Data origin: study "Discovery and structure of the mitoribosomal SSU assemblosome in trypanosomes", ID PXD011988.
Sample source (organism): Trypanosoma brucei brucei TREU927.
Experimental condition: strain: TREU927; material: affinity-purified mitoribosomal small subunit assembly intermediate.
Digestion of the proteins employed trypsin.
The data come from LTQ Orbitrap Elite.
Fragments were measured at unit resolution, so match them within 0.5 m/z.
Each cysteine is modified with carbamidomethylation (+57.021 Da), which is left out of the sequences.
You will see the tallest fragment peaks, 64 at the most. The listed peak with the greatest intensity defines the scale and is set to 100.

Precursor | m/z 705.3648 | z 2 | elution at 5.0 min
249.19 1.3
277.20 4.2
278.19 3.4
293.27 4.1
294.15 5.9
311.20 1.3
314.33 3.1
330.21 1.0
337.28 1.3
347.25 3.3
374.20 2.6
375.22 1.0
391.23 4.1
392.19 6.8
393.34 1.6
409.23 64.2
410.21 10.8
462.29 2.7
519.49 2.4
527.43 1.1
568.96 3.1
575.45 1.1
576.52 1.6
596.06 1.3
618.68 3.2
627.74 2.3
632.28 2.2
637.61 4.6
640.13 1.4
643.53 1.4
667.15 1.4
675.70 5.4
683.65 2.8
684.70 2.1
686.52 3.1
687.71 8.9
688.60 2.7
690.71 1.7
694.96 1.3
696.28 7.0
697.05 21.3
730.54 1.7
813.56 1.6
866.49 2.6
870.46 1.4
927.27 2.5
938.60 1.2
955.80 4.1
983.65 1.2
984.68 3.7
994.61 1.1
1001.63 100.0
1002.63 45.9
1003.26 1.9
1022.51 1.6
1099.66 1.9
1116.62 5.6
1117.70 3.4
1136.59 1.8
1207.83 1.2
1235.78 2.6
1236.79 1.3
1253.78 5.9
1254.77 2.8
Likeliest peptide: RHDPSSSVGVNVR
Estimated confidence: 99%
Runners-up: n/a
Mods: none
Molecular formula: C57H96N22O20
Calculated monoisotopic mass: 1408.7171 Da
Error: -1.5 ppm
Bonds covered: 7 of 12
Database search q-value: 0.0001
Species: Trypanosoma brucei
Measured neutral mass: 1408.715 Da
Order not shown by the fragments: P4-V8, V12-R13
Labelled peaks:
1001.63,y10
409.23,b3
1002.63,y10 isotope
410.21,b3 isotope
392.19,b3-NH3
294.15,b2
1253.78,y12
1116.62,y11
277.20,b2-NH3
391.23,b3-H2O
1117.70,y11 isotope
1254.77,y12 isotope
462.29,b9^2
866.49,b8
1136.59,b11
1022.51,b10
393.34,b3-NH3 isotope